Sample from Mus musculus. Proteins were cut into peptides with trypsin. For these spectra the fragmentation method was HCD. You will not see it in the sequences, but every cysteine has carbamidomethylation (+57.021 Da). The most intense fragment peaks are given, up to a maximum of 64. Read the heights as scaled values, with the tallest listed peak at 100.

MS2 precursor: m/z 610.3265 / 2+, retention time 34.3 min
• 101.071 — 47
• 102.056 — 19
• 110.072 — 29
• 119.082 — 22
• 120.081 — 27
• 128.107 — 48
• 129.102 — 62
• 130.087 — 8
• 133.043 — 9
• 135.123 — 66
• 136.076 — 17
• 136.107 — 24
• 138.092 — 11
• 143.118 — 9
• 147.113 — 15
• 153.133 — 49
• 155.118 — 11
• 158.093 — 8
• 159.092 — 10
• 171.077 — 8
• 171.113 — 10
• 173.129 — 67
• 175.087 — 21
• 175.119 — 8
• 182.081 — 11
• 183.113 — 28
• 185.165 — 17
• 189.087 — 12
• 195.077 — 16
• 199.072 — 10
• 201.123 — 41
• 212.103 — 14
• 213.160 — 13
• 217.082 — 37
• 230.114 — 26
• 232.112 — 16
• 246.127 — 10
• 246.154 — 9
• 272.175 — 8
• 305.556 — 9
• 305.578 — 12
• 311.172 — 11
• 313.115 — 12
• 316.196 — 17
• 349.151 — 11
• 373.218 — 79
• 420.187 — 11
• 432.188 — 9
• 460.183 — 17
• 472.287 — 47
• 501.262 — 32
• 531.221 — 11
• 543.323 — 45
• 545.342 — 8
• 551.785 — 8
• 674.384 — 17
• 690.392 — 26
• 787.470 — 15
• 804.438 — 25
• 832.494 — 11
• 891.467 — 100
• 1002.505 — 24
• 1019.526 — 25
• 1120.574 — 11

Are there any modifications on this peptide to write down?
Reportable modification: yes; a heavy SILAC label on K11.

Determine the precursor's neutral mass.
The calculation (m/z − 1.00728) × 2 returns 1218.638 Da.

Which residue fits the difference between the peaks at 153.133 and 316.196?
The residue mass of tyrosine (Y) is 163.063, which matches the gap of 163.063.

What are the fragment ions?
{"891.467": "y8", "373.218": "y3", "173.129": "a2", "135.123": "y1-H2O", "153.133": "y1", "101.071": "Imm-Q", "472.287": "y4", "543.323": "y5", "201.123": "b2", "501.262": "y9-H2O^2", "183.113": "b2-H2O", "120.081": "Imm-F", "690.392": "y6", "230.114": "internal TQ", "1019.526": "y9", "804.438": "y7", "136.107": "y1-NH3", "1002.505": "y9-NH3", "136.076": "Imm-Y", "316.196": "y2", "212.103": "internal TQ-H2O", "349.151": "internal SNF", "420.187": "internal SNFA", "311.172": "b3-H2O", "1120.574": "y10", "171.113": "internal AV", "143.118": "internal AV-CO", "551.785": "y10-H2O^2"}

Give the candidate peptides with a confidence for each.
- VTQSNFAVGYK[+6.0201] [high, 99%]

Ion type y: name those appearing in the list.
y1, y2, y3, y4, y5, y6, y7, y8, y9 and y10.